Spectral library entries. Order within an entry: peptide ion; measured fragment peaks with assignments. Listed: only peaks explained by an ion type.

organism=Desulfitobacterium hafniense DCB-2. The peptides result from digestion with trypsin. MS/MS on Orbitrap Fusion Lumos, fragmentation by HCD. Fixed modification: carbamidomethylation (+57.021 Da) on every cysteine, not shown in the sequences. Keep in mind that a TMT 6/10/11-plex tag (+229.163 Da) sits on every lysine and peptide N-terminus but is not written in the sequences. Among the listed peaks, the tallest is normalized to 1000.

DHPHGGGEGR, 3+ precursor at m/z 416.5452
ion 345.200: 1000 b1
ion 532.252: 895 y6
ion 482.261: 694 b2
ion 110.072: 637 H immonium
ion 454.265: 488 a2
ion 207.126: 289 int(HP-CO)
ion 232.142: 259 y2
ion 335.160: 237 y7^2+
ion 235.121: 215 int(HP)
ion 669.311: 201 y7
ion 475.230: 147 y5
ion 158.094: 112 y1-NH3
ion 175.121: 105 y1
ion 230.172: 88 intact tag
ion 215.116: 88 y2-NH3
ion 195.089: 84 int(HG)
ion 766.364: 73 y8
ion 187.073: 68 int(GE)
ion 515.225: 62 y6-NH3
ion 464.250: 59 b2-H2O
ion 241.634: 47 b2^2+
ion 244.095: 40 int(GGE)
ion 301.117: 39 int(GGGE)
ion 112.088: 31 R-NH3 immonium
Assignment confidence: near certain